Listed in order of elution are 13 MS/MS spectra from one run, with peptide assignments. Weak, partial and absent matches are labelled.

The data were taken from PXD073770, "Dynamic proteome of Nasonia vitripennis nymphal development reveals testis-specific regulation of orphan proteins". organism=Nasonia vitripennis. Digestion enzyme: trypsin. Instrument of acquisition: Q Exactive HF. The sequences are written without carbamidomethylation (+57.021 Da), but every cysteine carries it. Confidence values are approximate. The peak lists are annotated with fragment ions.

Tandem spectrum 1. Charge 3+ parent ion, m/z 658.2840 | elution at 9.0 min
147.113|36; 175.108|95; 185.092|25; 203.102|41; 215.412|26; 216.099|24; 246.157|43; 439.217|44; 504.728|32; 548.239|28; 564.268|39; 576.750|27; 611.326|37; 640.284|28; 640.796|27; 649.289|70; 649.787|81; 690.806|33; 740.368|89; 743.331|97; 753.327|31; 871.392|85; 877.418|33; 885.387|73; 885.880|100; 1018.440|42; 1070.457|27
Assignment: no peptide assigned

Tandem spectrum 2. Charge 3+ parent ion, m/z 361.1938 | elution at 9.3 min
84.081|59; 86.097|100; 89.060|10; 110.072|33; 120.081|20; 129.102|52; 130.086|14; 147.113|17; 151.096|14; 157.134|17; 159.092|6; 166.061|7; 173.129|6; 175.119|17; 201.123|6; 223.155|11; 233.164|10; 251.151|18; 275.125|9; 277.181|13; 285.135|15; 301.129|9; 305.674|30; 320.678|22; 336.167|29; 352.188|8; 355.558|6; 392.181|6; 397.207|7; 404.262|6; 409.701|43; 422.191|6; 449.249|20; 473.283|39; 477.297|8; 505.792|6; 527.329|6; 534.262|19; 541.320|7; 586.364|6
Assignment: no peptide assigned

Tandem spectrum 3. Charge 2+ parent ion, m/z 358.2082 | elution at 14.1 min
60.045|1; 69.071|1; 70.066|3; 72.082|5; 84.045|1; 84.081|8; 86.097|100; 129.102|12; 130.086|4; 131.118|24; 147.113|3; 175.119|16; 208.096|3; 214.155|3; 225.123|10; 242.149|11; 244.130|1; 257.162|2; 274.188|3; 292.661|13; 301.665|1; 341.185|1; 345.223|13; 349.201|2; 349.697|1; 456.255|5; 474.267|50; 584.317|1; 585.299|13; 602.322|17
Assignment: unknown

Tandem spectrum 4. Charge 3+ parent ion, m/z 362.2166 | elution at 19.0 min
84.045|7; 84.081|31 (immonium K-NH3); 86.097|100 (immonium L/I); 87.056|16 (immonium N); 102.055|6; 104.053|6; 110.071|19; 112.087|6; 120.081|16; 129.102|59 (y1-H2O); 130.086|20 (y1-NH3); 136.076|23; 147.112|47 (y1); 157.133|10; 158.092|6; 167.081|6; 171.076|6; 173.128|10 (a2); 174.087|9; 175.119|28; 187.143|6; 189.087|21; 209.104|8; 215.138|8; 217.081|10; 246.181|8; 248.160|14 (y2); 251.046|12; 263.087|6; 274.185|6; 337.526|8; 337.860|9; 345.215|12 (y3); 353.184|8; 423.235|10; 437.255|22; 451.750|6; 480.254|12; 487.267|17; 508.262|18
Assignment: LSNKSPLPTK (confidence 0.55)

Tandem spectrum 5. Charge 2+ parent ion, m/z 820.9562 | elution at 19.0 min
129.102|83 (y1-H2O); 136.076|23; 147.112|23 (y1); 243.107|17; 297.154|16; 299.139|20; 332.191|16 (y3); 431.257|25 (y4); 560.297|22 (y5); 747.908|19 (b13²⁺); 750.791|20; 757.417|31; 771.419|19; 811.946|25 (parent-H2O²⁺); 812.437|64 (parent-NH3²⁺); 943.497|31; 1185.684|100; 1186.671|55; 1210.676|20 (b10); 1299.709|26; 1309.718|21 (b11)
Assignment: RKQAEQQLVEVNAK (confidence 0.85)

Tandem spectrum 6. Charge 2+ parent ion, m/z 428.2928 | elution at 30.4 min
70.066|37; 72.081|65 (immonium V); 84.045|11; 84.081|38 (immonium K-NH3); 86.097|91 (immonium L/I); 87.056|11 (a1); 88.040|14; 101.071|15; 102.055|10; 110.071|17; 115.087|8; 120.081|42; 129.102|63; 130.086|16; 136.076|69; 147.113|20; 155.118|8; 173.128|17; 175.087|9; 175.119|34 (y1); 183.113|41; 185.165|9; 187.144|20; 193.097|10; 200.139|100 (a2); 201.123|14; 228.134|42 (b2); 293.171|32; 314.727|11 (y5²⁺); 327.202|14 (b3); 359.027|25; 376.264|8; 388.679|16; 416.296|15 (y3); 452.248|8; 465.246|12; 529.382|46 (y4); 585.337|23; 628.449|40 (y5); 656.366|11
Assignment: NLVILKR (confidence 0.45)

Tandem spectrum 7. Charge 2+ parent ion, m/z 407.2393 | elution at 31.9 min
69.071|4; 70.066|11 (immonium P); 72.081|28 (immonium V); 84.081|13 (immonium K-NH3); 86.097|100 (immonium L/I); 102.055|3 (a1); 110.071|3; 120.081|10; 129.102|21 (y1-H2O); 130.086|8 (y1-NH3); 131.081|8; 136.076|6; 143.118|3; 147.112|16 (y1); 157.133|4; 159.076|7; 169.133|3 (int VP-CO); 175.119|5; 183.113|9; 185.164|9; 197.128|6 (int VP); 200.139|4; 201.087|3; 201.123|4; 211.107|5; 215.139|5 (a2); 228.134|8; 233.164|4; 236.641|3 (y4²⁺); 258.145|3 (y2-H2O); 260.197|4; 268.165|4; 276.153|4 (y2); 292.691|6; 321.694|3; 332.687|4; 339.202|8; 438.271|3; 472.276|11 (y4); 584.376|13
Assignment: ELVPVEK (confidence 0.35)

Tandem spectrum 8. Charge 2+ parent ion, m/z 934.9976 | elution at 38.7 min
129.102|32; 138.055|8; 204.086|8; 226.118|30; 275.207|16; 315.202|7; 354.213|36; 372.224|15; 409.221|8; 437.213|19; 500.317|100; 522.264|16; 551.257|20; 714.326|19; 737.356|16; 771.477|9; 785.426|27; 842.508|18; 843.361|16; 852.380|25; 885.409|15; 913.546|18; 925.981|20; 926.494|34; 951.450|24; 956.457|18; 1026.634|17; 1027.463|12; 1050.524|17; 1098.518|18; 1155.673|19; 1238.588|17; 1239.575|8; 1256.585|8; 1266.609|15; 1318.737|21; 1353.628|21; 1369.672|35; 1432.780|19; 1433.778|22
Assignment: none found
Part of the spectrum fits: IQQM[+15.9949]SSEVVDTNPYSR [z=2] - 522.264 -> y4, 737.356 -> y6, 852.380 -> y7, 951.450 -> y8, 1050.524 -> y9, 1353.628 -> y12

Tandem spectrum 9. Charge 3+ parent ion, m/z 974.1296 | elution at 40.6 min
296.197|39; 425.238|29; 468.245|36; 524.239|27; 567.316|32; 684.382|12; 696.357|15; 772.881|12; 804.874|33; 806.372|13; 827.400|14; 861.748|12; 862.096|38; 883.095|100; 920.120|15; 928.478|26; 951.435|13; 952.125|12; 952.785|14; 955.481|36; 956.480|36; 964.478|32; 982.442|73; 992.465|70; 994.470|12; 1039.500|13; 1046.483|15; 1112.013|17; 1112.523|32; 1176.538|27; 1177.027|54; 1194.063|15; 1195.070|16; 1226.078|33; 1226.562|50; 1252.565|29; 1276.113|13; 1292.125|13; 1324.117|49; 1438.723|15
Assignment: unknown

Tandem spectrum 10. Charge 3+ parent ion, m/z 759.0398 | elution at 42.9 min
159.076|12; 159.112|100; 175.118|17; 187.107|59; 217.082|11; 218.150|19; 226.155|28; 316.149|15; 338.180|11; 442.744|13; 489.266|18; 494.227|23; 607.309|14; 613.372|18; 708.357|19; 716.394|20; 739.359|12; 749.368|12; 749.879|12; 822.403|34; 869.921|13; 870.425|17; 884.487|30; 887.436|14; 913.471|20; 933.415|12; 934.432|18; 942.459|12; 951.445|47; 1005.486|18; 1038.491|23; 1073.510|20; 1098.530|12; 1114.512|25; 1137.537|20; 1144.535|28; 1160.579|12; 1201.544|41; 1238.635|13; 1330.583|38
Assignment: unidentified
Part of the spectrum fits: SVESYENTIM[+15.9949]EAK [z=2] - 187.107 -> b2, 218.150 -> y2, 316.149 -> b3, 494.227 -> y4, 607.309 -> y5, 708.357 -> y6, 822.403 -> y7, 951.445 -> y8, 1114.512 -> y9, 1201.544 -> y10, 1330.583 -> y11

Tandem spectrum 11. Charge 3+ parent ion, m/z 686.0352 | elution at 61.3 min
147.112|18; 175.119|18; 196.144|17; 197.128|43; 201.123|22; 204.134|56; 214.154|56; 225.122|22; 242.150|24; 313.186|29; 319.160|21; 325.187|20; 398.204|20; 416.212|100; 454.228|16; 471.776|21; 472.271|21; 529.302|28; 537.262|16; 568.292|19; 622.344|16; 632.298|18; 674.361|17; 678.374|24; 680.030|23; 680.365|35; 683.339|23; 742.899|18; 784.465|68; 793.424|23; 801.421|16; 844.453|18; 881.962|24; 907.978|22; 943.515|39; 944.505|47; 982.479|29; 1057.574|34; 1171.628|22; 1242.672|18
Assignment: no confident match

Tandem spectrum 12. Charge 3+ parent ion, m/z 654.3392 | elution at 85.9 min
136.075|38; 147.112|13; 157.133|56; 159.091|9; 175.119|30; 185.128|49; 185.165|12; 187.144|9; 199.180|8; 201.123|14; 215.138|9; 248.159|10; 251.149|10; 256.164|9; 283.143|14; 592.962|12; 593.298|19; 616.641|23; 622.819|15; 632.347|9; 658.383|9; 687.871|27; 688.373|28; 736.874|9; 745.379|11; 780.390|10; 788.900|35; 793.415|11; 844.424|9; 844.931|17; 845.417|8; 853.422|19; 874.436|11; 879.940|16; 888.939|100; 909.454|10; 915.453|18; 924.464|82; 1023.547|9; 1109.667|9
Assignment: no reliable match

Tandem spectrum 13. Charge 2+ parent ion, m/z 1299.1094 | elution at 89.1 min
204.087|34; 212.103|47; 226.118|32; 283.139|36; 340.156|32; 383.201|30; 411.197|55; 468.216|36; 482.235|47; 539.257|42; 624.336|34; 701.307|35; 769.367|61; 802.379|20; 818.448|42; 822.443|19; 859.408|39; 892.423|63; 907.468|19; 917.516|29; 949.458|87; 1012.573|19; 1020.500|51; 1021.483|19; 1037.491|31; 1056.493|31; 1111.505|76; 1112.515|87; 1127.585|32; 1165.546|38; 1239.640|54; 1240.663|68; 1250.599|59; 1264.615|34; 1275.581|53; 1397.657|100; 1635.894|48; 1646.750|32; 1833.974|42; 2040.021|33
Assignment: not identified